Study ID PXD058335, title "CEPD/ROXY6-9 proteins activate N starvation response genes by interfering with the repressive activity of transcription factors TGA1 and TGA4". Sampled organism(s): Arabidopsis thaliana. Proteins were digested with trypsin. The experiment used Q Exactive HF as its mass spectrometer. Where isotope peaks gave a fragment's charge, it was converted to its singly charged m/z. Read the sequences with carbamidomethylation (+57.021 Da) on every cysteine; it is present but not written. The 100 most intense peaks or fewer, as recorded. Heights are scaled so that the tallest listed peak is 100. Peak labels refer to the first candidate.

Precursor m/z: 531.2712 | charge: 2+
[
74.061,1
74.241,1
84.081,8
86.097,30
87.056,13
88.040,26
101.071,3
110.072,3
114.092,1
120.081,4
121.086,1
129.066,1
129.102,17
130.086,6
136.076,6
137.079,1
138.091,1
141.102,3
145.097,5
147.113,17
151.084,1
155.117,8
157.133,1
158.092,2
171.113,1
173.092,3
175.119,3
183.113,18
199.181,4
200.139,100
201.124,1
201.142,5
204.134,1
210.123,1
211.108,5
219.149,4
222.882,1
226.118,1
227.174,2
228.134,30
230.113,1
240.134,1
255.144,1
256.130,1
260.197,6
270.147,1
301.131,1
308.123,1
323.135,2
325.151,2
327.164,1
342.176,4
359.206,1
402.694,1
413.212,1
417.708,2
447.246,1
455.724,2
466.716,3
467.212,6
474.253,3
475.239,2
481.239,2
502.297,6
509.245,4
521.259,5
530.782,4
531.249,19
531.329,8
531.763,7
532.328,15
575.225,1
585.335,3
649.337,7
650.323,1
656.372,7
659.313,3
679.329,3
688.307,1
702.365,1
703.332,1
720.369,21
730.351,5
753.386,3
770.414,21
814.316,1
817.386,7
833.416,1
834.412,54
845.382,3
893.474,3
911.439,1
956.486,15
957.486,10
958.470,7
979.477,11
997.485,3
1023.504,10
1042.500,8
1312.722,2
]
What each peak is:
y1 +K: 147.113
y2 +L: 260.197
y4 +NQ: 502.297
y5 +M(+15.99): 649.337
y6 +A: 720.369
y7 +N: 834.412
y7²⁺: 417.708
y8²⁺ +L: 474.253
b2 +NL: 228.134
b3 +N: 342.176
b4 +A: 413.212
y1-H2O: 129.102
y1-NH3: 130.086
y5-CH4SO: 585.335
y6-CH4SO: 656.372
y7-CH4SO: 770.414
y7-NH3: 817.386
b2-H2O: 210.123
b2-NH3: 211.108
b3-NH3: 325.151
a1: 87.056
a2: 200.139
immonium K-NH3: 84.081
immonium L/I: 86.097
immonium Q: 101.071
a2 13C: 201.142
Best hit: NLNAM(+15.99)NQLK - good, 90%
Modifications: oxidation on M5
Formula: C43H76N14O15S
Matched intensity: 57%
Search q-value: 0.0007
Residues the ladder does not order: N6-Q7